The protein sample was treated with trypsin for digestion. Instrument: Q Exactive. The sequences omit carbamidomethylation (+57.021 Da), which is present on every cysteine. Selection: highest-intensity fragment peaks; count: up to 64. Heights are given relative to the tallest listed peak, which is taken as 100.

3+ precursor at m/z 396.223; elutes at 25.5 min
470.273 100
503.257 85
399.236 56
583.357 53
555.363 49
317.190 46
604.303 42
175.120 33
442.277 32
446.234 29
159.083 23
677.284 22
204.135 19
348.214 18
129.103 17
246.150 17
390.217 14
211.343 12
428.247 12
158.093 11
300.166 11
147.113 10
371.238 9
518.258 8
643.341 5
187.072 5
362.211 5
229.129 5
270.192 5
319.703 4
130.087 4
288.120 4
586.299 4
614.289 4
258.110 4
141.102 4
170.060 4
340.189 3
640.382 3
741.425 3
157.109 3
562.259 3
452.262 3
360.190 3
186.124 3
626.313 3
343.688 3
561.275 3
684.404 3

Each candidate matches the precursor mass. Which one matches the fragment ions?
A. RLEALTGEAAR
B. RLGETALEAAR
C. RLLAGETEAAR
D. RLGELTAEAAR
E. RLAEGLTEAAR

RLEALTGEAAR, listed as A.

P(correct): 0.99
Peak annotations: 175.120 y1; 317.190 y3; 446.234 y4; 503.257 y5; 604.303 y6; 270.192 b2; 399.236 b3; 470.273 b4; 583.357 b5; 684.404 b6; 741.425 b7; 157.109 y1-H2O; 158.093 y1-NH3; 229.129 y2-NH3; 300.166 y3-NH3; 586.299 y6-H2O; 452.262 b4-H2O; 362.211 b7-H2O++; 371.238 a3; 442.277 a4; 555.363 a5; 390.217 prec-H2O+++; 187.072 int(GE); 258.110 int(GEA); 288.120 int(TGE)